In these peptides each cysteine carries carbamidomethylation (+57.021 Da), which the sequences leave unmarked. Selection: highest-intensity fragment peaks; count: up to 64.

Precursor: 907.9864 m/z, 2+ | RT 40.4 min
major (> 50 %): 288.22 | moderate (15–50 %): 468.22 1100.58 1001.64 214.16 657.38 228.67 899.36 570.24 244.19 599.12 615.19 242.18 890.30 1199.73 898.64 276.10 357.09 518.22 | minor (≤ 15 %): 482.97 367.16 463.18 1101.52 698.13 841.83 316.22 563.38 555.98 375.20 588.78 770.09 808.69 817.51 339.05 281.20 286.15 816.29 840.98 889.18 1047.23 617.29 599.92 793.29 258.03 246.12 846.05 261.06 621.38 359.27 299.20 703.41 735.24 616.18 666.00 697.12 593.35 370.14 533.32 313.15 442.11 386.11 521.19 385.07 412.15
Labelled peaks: 570.24: y5, 657.38: y6, 1001.64: y9, 1100.58: y10, 1199.73: y11, 666.00: y12 2+, 242.18: b2, 299.20: b3, 286.15: y2-NH3, 281.20: b3-H2O, 339.05: b4-NH3, 468.22: b5-NH3, 214.16: a2, 1101.52: y10 isotope
Leading candidate: QIGGEMVVCAISPAVKR (confidence 99%)
Formula: C77H135N23O23S2; Theoretical neutral mass: 1813.9543 Da; Intensity explained: 31%; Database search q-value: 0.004; Protein: Anti-sigma F factor antagonist (spoIIAA, P10727); Protein positions: 73-89; Stretches of unproven order: Q1-I2, G4-E5, C9-I11, P13-R17

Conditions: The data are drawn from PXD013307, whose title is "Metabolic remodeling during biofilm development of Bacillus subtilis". Organism(s): Bacillus subtilis subsp. subtilis NCIB 3610 = ATCC 6051 = DSM 10. Time-resolved study of metabolic remodeling during pellicle biofilm development in Bacillus subtilis, combining metabolomics, transcriptomics and proteomics. Biofilm cells were sampled at time points from 8 to 32 hours of growth; these runs are proteomic analyses of late biofilm time points. Digestion of the proteins employed trypsin. The method of fragmentation was HCD. Fragments were measured at unit resolution, so match them within 0.5 m/z.